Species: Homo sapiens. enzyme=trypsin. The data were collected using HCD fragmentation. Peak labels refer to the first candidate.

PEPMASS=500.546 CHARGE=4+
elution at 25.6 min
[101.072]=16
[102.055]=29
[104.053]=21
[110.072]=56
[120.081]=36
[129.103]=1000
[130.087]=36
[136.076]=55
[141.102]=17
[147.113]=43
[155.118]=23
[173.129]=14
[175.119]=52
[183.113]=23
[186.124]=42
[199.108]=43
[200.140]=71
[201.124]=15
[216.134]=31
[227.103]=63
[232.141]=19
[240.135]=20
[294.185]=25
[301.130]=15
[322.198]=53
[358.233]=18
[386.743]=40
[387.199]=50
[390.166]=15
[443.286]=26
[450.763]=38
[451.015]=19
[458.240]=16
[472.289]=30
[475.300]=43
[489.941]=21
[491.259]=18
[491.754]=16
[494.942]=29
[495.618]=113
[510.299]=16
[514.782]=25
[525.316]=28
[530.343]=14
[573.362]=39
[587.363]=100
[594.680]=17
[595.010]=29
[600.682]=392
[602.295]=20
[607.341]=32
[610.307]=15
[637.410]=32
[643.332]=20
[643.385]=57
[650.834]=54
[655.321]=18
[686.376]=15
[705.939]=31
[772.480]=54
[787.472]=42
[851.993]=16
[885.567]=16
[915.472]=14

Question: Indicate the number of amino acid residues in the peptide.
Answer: 18 amino acid residues.

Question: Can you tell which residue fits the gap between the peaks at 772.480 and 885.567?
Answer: The distance between the peaks is 113.087, which fits the residue mass of leucine or isoleucine (L/I), 113.084.

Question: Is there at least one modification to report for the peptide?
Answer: No, none to report.

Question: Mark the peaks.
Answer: y1 (175.12); y5 (530.34); y6 (587.36); y6++ (294.19); y7++ (358.23); y8 (772.48); y8++ (386.74); y9 (885.57); y9++ (443.29); y11++ (573.36); y12++ (637.41); y13++ (705.94); y14++ (787.47); y14+++ (525.32); y15++ (851.99); y16+++ (600.68); y16++++ (450.76); y17+++ (643.39); b2 (200.14); b2-NH3 (183.11); internal PEY (390.17); internal PEYHK (655.32); immonium E (102.06); immonium H (110.07); immonium F (120.08); immonium Y (136.08); y16++++ isotope (451.02)

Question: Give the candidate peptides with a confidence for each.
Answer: AKPEYHKFLIGKGGGKIR
Posterior probability: 99%